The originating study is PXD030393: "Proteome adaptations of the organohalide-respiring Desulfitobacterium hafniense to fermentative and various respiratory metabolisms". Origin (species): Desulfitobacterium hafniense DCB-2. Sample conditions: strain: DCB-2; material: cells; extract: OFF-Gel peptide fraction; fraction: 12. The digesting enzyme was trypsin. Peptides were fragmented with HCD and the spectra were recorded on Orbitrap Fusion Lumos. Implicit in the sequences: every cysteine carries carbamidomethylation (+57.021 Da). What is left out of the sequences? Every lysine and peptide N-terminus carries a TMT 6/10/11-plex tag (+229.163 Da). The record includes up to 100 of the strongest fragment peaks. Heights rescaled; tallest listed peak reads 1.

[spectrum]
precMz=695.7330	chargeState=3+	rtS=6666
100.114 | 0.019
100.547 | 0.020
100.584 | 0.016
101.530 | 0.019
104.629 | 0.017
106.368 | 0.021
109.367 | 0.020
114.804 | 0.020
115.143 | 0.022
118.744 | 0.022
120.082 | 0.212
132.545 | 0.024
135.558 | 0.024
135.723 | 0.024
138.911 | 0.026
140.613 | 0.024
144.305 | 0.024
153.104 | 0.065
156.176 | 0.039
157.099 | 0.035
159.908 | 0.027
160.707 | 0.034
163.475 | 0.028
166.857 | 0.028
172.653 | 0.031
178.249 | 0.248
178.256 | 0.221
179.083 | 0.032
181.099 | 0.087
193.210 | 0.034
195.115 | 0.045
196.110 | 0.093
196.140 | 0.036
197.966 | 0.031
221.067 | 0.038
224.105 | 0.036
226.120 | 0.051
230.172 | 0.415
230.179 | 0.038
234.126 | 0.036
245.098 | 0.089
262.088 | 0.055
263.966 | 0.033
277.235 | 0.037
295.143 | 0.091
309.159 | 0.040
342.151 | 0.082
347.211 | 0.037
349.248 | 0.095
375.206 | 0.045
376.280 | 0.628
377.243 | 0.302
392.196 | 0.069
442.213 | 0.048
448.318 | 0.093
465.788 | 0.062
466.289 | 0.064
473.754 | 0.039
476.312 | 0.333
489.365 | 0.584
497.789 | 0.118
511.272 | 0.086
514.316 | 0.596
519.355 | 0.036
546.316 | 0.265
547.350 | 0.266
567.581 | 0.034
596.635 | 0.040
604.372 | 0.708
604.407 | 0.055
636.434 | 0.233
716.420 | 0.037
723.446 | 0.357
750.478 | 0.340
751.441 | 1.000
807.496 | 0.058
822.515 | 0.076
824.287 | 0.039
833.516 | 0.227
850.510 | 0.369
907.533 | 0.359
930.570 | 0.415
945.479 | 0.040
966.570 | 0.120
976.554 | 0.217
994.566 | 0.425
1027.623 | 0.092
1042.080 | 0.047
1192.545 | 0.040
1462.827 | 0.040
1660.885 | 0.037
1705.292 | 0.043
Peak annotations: y1 +K at 376.280; y2 +I at 489.365; y3 +F at 636.434; y4 +N at 750.478; y6^2+ +PM[+15.9949] at 497.789; y7^2+ +P at 546.316; b1 +F at 377.243; b2 +V at 476.312; b3 +A at 547.350; b4 +G at 604.372; b5 +F at 751.441; b6 +V at 850.510; b7 +G at 907.533; b8 +S at 994.566; y5-CH4SO at 833.516; y6-CH4SO at 930.570; y6-CH4SO^2+ at 465.788; y7-CH4SO at 1027.623; y7-CH4SO^2+ at 514.316; b8-H2O at 976.554; a1 at 349.248; a2 at 448.318; a3 at 519.355; a5 at 723.446; a6 at 822.515; a8 at 966.570; int. VG at 157.099; int. PP at 195.115; int. PM[+15.9949] at 245.098; int. M[+15.9949]N at 262.088; int. PPM[+15.9949] at 342.151; int. NFI at 375.206; Imm-F at 120.082; cleaved tag at 230.172; y6-CH4SO^2+ isotope at 466.289
Sequence: FVAGFVGSPPM[+15.9949]NFIK
Chance of being right: 98%
Other contenders: none in contention
Modified residues: oxidation on M11 | Molecular formula: C94[13C]8H155N19[15N]2O23S | Calculated monoisotopic mass: 2084.1534 Da | Share of listed intensity explained: 78% | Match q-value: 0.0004 | Source protein: ABC transporter related (Dhaf_2630, B8FVE7) | Species: Desulfitobacterium hafniense | Residues whose order the peaks leave open: P10-M11